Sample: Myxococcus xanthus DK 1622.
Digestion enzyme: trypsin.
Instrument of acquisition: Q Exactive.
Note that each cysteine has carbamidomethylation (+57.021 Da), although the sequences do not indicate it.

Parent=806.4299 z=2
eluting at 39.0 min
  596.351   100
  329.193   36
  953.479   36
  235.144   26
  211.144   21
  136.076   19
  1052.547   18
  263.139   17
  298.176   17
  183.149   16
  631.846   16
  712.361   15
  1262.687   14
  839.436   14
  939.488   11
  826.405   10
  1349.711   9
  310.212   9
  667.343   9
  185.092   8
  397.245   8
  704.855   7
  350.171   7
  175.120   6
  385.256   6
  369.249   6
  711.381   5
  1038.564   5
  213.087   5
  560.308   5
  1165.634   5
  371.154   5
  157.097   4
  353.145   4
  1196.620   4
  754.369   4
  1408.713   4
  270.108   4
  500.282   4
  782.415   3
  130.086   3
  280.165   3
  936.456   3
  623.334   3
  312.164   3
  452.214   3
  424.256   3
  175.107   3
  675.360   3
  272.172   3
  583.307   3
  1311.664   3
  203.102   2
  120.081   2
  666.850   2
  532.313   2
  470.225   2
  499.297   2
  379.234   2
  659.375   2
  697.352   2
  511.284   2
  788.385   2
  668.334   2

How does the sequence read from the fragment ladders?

In neutral form, the 2+ precursor at m/z 806.4299 has a mass of 1610.845 Da.

y ladder from the C-terminus, baseline water + proton = 19.018:
y1 175.120: +156.102 = R
y3 329.193: +154.073 = possibly G + P (order not shown)
y5 499.297: +170.104 = possibly A + V, or G + L/I (order not shown)
y6 596.351: +97.054 = P
y7 711.381: +115.030 = D
y8 782.415: +71.034 = A
y9 839.436: +57.021 = G
y10 953.479: +114.043 = N
y11 1052.547: +99.068 = V
y12 1165.634: +113.087 = L/I
y13 1262.687: +97.053 = P
y14 1349.711: +87.024 = S
MH+ - last y ion: 262.14 = possibly V + Y (order not shown)

b series, read from the N-terminus, beginning at a proton (1.007):
b2 263.139: +262.132 = possibly V + Y (order not shown)
b3 350.171: +87.032 = S
b5 560.308: +210.137 = possibly L/I + P (order not shown)
b6 659.375: +99.067 = V

Combined: <gap 262.132>SPLVNGADP<gap 170.104><gap 154.073>R. These steps give only the mass of each gap. L stands for leucine or isoleucine, which have the same mass.

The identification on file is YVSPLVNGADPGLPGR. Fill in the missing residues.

YV accounts for the 262.132 gap (calc. 262.132).
GL accounts for the 170.104 gap (calc. 170.106).
PG accounts for the 154.073 gap (calc. 154.074).
The peptide's calculated mass is 1610.842 Da.

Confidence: very strong
Fragment matches:
mz,ion
175.120,y_1 +R
329.193,y_3 +PG
499.297,y_5 +GL
596.351,y_6 +P
711.381,y_7 +D
782.415,y_8 +A
839.436,y_9 +G
953.479,y_10 +N
1052.547,y_11 +V
1165.634,y_12 +L
1262.687,y_13 +P
631.846,y_13(2+)
1349.711,y_14 +S
675.360,y_14(2+)
263.139,b_2 +YV
350.171,b_3 +S
560.308,b_5 +PL
659.375,b_6 +V
312.164,y_3-NH3
936.456,y_10-NH3
623.334,y_13-NH3(2+)
666.850,y_14-NH3(2+)
235.144,a_2
532.313,a_5
157.097,internal SP-CO
183.149,internal PL-CO
185.092,internal SP
211.144,internal PL
213.087,internal DP
270.108,internal DPG
280.165,internal SPL-H2O
298.176,internal SPL
310.212,internal PLV
397.245,internal VSPL
424.256,internal PLVN
136.076,Y immonium
Apparently also in the isolation window: TTPDGTVLNPDDLPR, charge 2, m/z 805.90; its peaks: b_2 203.102, y_2 272.172, y_3 385.256, y_4 500.282, y_6 712.361, y_7 826.405, y_8 939.488, y_9 1038.564, y_11 1196.620, y_13 1408.713